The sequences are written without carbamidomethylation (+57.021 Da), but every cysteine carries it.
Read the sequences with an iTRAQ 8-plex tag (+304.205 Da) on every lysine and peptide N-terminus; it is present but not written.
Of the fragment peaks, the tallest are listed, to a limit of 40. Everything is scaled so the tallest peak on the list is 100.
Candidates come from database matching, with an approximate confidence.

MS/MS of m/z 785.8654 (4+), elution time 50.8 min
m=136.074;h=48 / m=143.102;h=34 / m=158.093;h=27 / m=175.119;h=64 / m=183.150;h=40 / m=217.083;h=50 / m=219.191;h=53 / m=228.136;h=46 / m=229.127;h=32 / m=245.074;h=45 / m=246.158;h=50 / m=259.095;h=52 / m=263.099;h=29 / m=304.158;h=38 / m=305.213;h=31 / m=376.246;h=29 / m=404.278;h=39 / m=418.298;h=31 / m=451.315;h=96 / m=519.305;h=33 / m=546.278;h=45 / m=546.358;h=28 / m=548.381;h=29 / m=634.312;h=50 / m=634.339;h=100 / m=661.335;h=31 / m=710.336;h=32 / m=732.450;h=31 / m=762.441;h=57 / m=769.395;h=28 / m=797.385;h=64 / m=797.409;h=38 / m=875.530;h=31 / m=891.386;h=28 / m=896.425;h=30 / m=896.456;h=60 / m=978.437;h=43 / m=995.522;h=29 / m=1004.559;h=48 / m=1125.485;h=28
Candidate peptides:
- VDDYVVGFDELGGTDEFSTEDLEER | strong, 90%
Modifications: only the fixed ones | Molecular formula: C129[13C]7H202N31[15N]O53 | Calculated monoisotopic mass: 3139.4300 Da | Precursor error: +0.8 ppm | Intensity explained: 40% | Backbone bonds with an ion: 12 of 24
Fragment assignments:
m/z 175.119: y(1)+
m/z 304.158: y(2)+
m/z 546.278: y(4)+
m/z 891.386: y(7)+
m/z 978.437: y(8)+
m/z 1125.485: y(9)+
m/z 404.278: b(1)+
m/z 519.305: b(2)+
m/z 634.339: b(3)+
m/z 797.409: b(4)+
m/z 896.456: b(5)+
m/z 995.522: b(6)+
m/z 158.093: y(1)-NH3+
m/z 769.395: a(4)+
m/z 136.074: Imm-Y
m/z 305.213: tag ion

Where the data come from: The sample analysed here came from Arachis hypogaea. For digestion, trypsin was used. Source instrument: TripleTOF 5600.